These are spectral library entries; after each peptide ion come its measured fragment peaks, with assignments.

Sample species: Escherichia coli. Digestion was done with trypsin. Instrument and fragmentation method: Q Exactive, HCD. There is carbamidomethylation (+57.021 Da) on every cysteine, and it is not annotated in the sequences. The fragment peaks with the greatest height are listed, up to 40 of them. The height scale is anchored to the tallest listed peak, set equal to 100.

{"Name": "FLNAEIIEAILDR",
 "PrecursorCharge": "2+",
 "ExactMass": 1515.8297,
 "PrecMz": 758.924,
 "mz": [120.081,233.164,829.476,175.119,942.560,1071.602,1256.683,261.159,716.392,587.350,186.087,1142.640,375.202,315.129,314.170,158.092,228.134,428.212,403.230,516.314,446.239,411.187,427.254,1239.656,299.171,290.146,386.203,243.133,383.191,201.086,1053.592,273.119,530.259,169.060,575.282,558.257,298.103,177.102,462.195,327.166],
 "rel": [100.0,68.9,57.3,50.9,44.9,32.8,31.1,30.2,29.0,28.0,24.5,23.3,22.7,22.5,12.6,12.4,10.4,9.2,8.6,8.1,7.9,7.4,7.0,6.7,6.6,6.3,6.1,5.8,5.3,5.2,4.9,4.8,4.6,4.5,4.4,4.4,4.2,4.2,3.6,3.3],
 "label": ["F immonium","a_2","y_7","y_1","y_8","y_9","y_11","b_2","y_6","y_5","internal-NA","y_10","b_3","internal-NAE","internal-AEI","y_1-NH3","internal-LN","internal-LNAE","y_3","y_4","b_4","","internal-AEII","y_11-NH3","internal-LNA","y_2","y_3-NH3","internal-EI","","internal-AE","y_9-H2O","y_2-NH3","","","b_5","b_5-NH3","","","",""]}
Assignment confidence: 0.99

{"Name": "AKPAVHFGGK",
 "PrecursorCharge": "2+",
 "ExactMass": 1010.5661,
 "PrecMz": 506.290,
 "mz": [129.102,406.724,812.440,84.081,110.071,70.065,545.282,169.097,408.223,200.139,715.390,644.350,405.224,141.102,552.289,285.133,364.213,261.155,147.113,377.227,96.298,72.081,336.167,524.295,609.311,594.285,130.086,155.118,136.076,257.138,207.113,183.113,268.165,246.180,417.186,86.097,666.339,204.134,96.291,317.147],
 "rel": [100.0,19.3,17.5,15.8,14.7,14.4,9.8,9.1,7.7,6.9,5.9,5.6,5.5,4.8,4.5,4.1,3.9,3.6,3.5,3.3,2.9,2.9,2.5,2.4,2.4,2.3,2.3,2.2,2.2,2.2,2.0,2.0,1.8,1.8,1.7,1.6,1.6,1.4,1.4,1.3],
 "label": ["y_1-H2O","y_8++","y_8","K-NH3 immonium","H immonium","P immonium","y_5","","y_4","b_2","y_7","y_6","internal-PAVH","","internal-PAVHF","","","y_3","y_1","","","V immonium","","","internal-PAVHFG","","y_1-NH3","","","","","b_2-NH3","internal-PAV","","","","","y_2","",""]}
Assignment confidence: 0.99